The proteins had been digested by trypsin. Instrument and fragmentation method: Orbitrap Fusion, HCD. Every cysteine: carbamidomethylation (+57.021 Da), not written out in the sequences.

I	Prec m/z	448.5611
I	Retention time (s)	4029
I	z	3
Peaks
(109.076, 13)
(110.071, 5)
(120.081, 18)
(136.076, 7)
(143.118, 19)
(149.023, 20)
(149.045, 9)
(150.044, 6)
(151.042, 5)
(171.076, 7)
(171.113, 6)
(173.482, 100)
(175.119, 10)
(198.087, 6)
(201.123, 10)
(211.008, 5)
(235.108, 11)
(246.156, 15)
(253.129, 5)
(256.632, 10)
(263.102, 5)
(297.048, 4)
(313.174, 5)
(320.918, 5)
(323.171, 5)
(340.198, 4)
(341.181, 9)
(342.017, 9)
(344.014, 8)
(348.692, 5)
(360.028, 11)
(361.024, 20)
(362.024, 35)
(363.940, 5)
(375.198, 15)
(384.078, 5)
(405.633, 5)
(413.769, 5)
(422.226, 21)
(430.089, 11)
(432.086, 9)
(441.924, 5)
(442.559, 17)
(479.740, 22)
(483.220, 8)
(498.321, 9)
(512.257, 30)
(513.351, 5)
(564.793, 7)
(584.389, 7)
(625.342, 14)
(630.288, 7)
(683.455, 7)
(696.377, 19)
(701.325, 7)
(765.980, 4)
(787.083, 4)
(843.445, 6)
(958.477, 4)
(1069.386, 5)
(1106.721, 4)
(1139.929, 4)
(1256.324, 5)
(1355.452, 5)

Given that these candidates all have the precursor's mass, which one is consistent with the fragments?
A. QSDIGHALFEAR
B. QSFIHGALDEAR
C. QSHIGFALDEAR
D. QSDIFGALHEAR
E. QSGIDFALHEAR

Answer: E
Matched b and y ions stand at 6 for A, 4 for B, 4 for C, 10 for D and 14 for E.

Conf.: 0.99
Identified fragments: 512.257 y4, 479.740 y8++, 422.226 y7++, 696.377 y6, 120.081 imm(F), 442.559 p-H2O+++, 375.198 y3, 246.156 y2, 625.342 y5, 175.119 y1, 256.632 y4++, 483.220 b5-H2O, 701.325 b7-H2O, 564.793 y10++, 630.288 b6-H2O, 843.445 y7, 198.087 b2-H2O, 313.174 y5++, 110.071 imm(H), 348.692 y6++, 958.477 y8